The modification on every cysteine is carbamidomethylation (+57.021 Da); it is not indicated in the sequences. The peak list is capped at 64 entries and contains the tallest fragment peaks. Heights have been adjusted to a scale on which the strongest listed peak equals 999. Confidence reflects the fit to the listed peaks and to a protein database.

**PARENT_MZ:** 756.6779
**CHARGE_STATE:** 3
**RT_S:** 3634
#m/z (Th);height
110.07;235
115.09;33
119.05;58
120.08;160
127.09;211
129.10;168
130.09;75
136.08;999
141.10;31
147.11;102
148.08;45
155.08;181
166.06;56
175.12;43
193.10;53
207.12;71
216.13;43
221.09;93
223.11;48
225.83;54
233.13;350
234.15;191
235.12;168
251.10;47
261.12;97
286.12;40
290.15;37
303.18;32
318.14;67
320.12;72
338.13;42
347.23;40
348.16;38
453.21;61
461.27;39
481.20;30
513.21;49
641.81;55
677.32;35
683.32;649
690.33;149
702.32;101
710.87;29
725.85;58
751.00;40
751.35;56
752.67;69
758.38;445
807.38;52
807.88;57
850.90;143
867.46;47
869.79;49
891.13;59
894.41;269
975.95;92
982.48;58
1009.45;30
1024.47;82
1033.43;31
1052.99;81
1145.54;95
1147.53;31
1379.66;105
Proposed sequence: YGPYSSYAPHYDSTFANISK, probability 99%
Error: -2.3 ppm
Explained intensity: 83%
Source protein: Bromodomain-containing protein 7 (BRD7, Q9NPI1)
Position in protein: 404-423
Neutral mass: 2267.012 Da
Cleavage: one end was not made by the enzyme
Order not shown by the fragments: S13-A16
Ion assignments:
- 110.07: imm H
- 120.08: imm F
- 127.09: int(GP-CO)
- 129.10: y1-H2O
- 130.09: y1-NH3
- 136.08: imm Y
- 147.11: y1
- 155.08: int(GP)
- 193.10: a2
- 207.12: int(PH-CO)
- 216.13: y2-H2O
- 221.09: b2
- 223.11: int(YS-CO)
- 233.13: int(PY-CO)
- 234.15: y2
- 235.12: int(PH)
- 251.10: int(YS)
- 261.12: int(PY)
- 290.15: a3
- 318.14: b3
- 320.12: int(YSS-H2O)
- 338.13: int(YSS)
- 347.23: y3
- 348.16: int(PYS)
- 453.21: a4
- 461.27: y4
- 481.20: b4
- 513.21: int(PHYD)
- 641.81: y11++
- 683.32: y18+++
- 690.33: y12++
- 702.32: y19+++
- 725.85: y13++
- 751.00: prec-NH3+++
- 807.38: y14++
- 807.88: y14++ isotope
- 850.90: y15++
- 867.46: y8
- 894.41: y16++
- 975.95: y17++
- 982.48: y9
- 1024.47: y18++
- 1052.99: y19++
- 1145.54: y10
- 1379.66: y12

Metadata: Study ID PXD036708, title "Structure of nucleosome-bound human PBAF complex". Organism(s): Homo sapiens. PBAF (expressed in Expi293F cells) mixed 1:1 with acetylated nucleosome plus ADP-BeF3, cross-linked with DSS, acetone precipitated, reduced, alkylated, trypsin digested, C18 desalted; EASY-nLC, Q Exactive DDA, pLink2 analysis. The digest was prepared with trypsin. Mass spectrometer Q Exactive, fragmentation HCD.